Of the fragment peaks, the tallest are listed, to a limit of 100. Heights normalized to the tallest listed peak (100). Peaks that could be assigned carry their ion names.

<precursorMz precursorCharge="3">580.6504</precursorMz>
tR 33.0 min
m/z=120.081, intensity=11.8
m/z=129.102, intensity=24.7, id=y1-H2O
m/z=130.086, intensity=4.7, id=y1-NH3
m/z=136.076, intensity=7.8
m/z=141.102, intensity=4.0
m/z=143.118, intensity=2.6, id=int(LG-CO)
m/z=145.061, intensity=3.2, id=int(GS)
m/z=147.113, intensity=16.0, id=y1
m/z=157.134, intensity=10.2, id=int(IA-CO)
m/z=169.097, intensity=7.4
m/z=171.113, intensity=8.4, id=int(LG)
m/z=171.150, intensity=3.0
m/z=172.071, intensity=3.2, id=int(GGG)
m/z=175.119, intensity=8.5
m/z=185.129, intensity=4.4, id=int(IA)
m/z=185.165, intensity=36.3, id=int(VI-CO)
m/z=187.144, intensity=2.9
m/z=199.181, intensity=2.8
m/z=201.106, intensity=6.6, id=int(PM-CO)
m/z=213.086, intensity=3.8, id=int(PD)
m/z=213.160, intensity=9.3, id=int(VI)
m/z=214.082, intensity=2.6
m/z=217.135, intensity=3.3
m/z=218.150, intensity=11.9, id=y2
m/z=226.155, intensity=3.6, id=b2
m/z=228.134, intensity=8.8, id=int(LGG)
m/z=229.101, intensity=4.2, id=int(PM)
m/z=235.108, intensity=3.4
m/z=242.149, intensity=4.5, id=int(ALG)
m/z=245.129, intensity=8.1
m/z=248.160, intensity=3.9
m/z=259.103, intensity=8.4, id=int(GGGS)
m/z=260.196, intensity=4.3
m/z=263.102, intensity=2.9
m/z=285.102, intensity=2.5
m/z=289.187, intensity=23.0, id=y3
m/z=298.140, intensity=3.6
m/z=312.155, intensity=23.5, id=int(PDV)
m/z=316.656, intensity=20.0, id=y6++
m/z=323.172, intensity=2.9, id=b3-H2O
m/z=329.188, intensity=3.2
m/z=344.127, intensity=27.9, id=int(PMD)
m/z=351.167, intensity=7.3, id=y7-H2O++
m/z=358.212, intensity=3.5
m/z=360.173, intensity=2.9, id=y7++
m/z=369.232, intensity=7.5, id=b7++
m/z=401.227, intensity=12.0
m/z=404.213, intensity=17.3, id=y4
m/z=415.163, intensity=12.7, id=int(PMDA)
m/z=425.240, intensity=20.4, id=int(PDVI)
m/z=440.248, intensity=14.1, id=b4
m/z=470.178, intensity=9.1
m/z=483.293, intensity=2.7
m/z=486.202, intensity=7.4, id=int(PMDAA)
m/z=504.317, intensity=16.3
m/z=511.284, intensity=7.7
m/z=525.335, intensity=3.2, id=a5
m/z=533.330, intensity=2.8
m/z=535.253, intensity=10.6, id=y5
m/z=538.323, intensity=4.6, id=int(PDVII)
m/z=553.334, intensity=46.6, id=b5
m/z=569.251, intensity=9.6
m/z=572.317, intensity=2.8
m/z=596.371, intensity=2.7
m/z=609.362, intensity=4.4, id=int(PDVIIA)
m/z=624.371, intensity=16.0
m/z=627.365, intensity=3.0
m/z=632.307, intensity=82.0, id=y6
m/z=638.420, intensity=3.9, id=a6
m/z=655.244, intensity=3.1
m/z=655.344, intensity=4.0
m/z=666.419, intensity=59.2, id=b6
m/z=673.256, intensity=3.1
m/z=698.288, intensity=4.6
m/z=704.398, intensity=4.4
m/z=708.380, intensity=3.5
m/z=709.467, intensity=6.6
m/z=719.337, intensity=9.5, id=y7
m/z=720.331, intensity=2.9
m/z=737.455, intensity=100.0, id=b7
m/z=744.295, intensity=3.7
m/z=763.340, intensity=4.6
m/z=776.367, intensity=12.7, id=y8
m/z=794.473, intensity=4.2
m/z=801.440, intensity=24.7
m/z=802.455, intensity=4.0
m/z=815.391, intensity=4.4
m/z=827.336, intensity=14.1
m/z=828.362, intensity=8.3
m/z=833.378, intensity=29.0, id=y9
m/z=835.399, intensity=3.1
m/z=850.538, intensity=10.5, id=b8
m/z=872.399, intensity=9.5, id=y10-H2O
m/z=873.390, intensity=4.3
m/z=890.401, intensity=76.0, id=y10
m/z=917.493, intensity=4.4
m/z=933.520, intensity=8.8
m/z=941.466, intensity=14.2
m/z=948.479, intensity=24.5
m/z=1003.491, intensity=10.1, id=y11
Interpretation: KPDVIIALGGGSPMDAAK
P(correct): 0.99
PTMs: none; Calculated monoisotopic mass: 1738.9288 Da; Precursor error: +0.4 ppm; Matched intensity: 71%; Cleavages seen: 15 of 17; Precursor neutral mass: 1738.929 Da; Peptide ends: one end was not made by the enzyme

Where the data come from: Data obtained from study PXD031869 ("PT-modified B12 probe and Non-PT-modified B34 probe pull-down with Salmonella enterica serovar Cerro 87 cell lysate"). Sample source (organism): Salmonella enterica subsp. enterica serovar Cerro. Recorded for this sample: strain: Cerro 87; material: cell lysate pull-down; medium: LB; treatment: PT-modified DNA probe B12 pull-down. Proteins were cut into peptides with trypsin. Recorded on Q Exactive.